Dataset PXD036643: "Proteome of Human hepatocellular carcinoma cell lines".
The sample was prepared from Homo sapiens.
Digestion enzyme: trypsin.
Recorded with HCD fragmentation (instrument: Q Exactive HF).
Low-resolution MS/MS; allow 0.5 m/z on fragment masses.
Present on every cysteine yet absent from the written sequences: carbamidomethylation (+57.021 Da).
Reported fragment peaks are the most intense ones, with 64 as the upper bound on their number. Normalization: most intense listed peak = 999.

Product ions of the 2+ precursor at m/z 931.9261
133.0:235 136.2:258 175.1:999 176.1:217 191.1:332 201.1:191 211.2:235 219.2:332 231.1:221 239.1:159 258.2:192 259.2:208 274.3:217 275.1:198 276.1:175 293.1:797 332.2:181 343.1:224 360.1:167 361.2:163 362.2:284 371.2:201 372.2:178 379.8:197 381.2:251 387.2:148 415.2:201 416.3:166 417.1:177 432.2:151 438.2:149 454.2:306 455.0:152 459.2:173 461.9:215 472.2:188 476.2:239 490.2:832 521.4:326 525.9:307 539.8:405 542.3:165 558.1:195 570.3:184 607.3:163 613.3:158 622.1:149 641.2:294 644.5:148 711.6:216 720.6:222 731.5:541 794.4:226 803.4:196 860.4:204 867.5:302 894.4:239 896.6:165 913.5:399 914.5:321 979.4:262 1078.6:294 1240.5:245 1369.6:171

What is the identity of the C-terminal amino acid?
Residue: asparagine (N).

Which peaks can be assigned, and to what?
133.0: y1 +N, 293.1: y2 +C, 622.1: y5 +ESI, 896.6: y16²⁺, 219.2: b2 +AF, 332.2: b3 +I, 570.3: b5 +TH, 641.2: b6 +A, 461.9: b9²⁺ +GSH, 979.4: b10 +G, 490.2: b10²⁺, 476.2: y4-NH3, 201.1: b2-H2O, 415.2: b4-H2O, 191.1: a2, 542.3: a5, 613.3: a6, 539.8: y9²⁺ or b11²⁺, 1078.6: b11 or y9, 136.2: Imm-Y

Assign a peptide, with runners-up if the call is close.
AFITHAGSHGVYESICN
Match confidence: secure, 99%

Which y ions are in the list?
y1, y2, y5 and y16.